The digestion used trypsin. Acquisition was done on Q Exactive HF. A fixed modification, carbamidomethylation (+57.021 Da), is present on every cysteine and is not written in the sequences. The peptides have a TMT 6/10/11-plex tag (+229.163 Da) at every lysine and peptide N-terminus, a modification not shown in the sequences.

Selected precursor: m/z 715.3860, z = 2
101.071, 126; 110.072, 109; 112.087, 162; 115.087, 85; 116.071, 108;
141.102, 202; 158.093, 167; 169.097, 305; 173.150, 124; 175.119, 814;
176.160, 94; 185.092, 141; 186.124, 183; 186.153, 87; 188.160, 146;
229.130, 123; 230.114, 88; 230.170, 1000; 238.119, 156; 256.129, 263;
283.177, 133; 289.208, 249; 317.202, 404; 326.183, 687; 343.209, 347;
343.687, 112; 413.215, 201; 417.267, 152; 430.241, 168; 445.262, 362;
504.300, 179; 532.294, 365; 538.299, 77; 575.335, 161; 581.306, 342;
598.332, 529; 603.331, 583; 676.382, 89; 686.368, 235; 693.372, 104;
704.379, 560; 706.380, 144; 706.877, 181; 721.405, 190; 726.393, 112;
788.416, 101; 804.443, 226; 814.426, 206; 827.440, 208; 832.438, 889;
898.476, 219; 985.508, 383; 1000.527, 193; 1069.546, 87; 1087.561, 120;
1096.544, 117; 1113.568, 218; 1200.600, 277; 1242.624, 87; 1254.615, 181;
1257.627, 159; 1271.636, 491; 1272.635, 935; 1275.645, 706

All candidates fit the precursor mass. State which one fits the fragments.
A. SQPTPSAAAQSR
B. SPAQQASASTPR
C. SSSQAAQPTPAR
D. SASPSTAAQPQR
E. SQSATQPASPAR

Option E.

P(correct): 0.99
Fragment annotation: imm(Q) at 101.071, imm(R-NH3) at 112.087, int. PA-CO at 141.102, y(1)-NH3 at 158.093, int. PA at 169.097, y(1) at 175.119, int. SP at 185.092, y(2)-NH3 at 229.130, int. TQ at 230.114, whole tag at 230.170, int. PAS-H2O at 238.119, int. PAS at 256.129, a(1) at 289.208, b(1) at 317.202, y(3)-NH3 at 326.183, y(3) at 343.209, y(4)-NH3 at 413.215, a(2) at 417.267, y(4) at 430.241, b(2) at 445.262, a(3) at 504.300, b(3) at 532.294, a(4) at 575.335, y(6)-NH3 at 581.306, y(6) at 598.332, b(4) at 603.331, a(5) at 676.382, b(5)-H2O at 686.368, b(5) at 704.379, precursor-H2O++ at 706.380, precursor-NH3++ at 706.877, y(7) at 726.393, a(6) at 804.443, b(6)-H2O at 814.426, y(8) at 827.440, b(6) at 832.438, y(9) at 898.476, y(10) at 985.508, b(8) at 1000.527, b(9)-H2O at 1069.546, b(9) at 1087.561, y(11)-NH3 at 1096.544, y(11) at 1113.568